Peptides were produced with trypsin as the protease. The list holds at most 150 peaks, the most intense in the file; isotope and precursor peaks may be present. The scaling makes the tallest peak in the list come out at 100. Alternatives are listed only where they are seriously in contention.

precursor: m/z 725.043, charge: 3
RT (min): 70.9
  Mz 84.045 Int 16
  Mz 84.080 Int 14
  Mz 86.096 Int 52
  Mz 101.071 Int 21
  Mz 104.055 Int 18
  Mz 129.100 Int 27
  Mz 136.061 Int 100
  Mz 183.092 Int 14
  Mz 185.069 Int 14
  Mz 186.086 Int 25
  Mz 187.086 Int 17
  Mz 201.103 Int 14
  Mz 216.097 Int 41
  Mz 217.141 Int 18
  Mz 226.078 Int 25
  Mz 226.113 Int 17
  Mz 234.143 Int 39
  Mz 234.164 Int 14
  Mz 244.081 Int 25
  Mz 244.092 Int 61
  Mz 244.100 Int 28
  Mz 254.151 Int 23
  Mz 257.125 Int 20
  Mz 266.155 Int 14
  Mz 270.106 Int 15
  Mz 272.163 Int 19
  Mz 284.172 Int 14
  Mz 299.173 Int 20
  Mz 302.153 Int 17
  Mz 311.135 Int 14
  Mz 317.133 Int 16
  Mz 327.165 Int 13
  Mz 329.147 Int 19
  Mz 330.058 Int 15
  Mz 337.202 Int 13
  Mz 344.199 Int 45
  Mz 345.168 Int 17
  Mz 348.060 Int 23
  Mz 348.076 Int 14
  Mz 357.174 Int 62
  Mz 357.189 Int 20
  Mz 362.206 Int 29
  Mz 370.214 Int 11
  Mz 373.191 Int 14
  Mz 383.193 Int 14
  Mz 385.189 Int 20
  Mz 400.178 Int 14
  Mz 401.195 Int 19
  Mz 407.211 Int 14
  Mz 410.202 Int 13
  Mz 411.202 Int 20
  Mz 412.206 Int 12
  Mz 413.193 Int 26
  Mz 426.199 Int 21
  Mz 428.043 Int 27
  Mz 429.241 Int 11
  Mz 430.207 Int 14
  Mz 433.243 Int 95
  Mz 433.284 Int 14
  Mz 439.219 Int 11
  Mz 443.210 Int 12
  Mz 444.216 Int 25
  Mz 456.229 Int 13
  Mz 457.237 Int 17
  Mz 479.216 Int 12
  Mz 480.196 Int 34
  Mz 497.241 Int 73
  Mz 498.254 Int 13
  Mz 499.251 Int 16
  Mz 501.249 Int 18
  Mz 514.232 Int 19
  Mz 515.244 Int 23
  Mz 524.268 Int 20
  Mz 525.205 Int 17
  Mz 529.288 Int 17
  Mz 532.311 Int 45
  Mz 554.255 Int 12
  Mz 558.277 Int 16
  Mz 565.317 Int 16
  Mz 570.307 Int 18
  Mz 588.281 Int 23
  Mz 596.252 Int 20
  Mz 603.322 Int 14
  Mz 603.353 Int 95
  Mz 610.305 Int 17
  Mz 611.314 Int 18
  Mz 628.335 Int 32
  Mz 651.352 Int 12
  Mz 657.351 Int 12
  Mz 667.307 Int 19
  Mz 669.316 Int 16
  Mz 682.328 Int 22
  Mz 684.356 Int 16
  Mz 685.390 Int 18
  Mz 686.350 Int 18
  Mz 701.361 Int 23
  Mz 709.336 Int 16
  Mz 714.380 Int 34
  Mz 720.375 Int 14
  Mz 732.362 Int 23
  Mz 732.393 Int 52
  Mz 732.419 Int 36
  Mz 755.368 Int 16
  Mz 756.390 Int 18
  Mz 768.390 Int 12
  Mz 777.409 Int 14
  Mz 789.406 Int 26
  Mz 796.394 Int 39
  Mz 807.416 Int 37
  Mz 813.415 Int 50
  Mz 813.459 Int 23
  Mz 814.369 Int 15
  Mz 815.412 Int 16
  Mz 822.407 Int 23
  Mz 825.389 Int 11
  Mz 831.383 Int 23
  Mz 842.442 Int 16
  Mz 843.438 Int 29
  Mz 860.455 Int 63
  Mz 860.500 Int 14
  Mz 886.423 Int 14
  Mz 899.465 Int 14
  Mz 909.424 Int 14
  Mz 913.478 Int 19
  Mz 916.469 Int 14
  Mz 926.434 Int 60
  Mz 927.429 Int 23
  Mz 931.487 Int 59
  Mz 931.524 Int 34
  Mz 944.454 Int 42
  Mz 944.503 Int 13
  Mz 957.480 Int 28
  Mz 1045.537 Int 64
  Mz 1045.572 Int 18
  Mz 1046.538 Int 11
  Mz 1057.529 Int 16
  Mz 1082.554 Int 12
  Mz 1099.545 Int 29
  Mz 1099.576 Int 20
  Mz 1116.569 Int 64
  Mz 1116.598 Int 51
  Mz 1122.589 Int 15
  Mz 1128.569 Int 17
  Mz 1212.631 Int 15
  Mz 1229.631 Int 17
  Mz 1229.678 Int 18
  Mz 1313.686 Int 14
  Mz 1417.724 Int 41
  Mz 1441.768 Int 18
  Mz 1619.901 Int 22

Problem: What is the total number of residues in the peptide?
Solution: The peptide is 21 residues long.

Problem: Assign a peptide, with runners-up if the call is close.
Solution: NEISAIQGMIANAQEAVAQSK
Est. probability: 0.99

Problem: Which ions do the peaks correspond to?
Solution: 234.143 y2 | 362.206 y3 | 433.243 y4 | 532.311 y5 | 603.353 y6 | 732.393 y7 | 860.455 y8 | 931.487 y9 | 1045.537 y10 | 1116.569 y11 | 1229.631 y12 | 1417.724 y14 | 244.092 b2 | 357.174 b3 | 444.216 b4 | 515.244 b5 | 628.335 b6 | 756.390 b7 | 813.415 b8 | 944.454 b9 | 1057.529 b10 | 1128.569 b11 | 344.199 y3-H2O | 714.380 y7-H2O | 842.442 y8-H2O | 843.438 y8-NH3 | 913.478 y9-H2O | 457.237 y9-H2O 2+ | 1099.545 y11-NH3 | 1212.631 y12-NH3 | 426.199 b4-H2O | 497.241 b5-H2O | 611.314 b6-NH3 | 796.394 b8-NH3 | 926.434 b9-H2O | 216.097 a2 | 186.086 int(QG) | 254.151 int(ISA-H2O) | 257.125 int(ANA) | 272.163 int(ISA) | 299.173 int(IQG) | 302.153 int(GMI) | 311.135 int(AQE-H2O) | 329.147 int(AQE) | 373.191 int(GMIA) | 84.045 imm E-H2O | 84.080 imm K-NH3 | 86.096 imm L/I | 101.071 imm Q | 104.055 imm M | 927.429 b9-H2O iso1 | 1046.538 y10 iso1